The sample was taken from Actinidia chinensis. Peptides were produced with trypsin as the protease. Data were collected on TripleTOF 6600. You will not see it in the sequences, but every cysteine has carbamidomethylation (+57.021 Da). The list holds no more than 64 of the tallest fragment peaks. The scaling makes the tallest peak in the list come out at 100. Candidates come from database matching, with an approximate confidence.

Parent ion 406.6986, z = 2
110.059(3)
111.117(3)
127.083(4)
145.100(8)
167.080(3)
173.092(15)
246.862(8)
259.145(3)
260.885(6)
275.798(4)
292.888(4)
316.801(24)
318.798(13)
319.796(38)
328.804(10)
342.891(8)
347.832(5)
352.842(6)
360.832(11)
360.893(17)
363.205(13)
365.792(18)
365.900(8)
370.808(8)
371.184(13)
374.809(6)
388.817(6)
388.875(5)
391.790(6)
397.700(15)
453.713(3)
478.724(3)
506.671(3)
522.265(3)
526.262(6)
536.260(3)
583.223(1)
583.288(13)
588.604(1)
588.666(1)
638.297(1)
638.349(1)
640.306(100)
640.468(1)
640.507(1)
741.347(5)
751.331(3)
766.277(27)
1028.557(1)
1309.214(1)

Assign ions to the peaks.
363.205 (y3); 526.262 (y4); 583.288 (y5); 640.306 (y6); 741.347 (y7); 371.184 (y7^2); 173.092 (b2); 145.100 (a2); 397.700 (prec-H2O^2)

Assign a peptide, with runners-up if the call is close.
{"ATGGYSTR": "almost certain"}

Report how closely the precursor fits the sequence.
Calculation gives m/z 406.6985, hence an error of +0.3 ppm.

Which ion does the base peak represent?
Assignment for m/z 640.306: y6, i.e. the last 6 residues (GGYSTR), charge 1+.

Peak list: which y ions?
y3, y4, y5, y6 and y7.